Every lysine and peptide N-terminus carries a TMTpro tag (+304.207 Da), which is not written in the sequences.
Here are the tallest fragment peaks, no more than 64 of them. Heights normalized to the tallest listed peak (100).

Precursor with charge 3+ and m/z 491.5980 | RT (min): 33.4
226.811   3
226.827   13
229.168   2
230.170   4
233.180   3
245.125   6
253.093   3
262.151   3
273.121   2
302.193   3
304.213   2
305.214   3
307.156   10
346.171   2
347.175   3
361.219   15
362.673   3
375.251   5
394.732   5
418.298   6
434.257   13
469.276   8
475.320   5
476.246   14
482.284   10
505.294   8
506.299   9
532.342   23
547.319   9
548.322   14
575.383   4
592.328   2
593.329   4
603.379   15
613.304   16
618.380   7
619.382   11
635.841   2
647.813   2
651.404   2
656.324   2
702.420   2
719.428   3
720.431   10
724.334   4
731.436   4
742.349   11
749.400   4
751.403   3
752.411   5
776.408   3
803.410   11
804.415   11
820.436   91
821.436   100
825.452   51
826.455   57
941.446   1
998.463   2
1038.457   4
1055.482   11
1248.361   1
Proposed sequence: LGGAQQ[+0.9840]HDSVR
Conf.: 95%
Formula: C55[13C]7H102N18[15N]2O21
Calculated monoisotopic mass: 1471.7704 Da
Error: +1.2 ppm
Explained intensity: 23%
Bonds covered: 8 of 10
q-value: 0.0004
Neutral mass: 1471.772 Da
Residues whose order the peaks leave open: S9-R11
Peak assignments: 361.219 y3, 476.246 y4, 613.304 y5, 307.156 y5++, 742.349 y6, 941.446 y8, 998.463 y9, 1055.482 y10, 418.298 b1, 475.320 b2, 532.342 b3, 603.379 b4, 731.436 b5, 724.334 y6-H2O, 362.673 y6-H2O++, 1038.457 y10-NH3, 575.383 a4, 305.214 cleaved tag

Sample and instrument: Proteolytic enzyme: trypsin. Acquisition instrument: Orbitrap Fusion Lumos.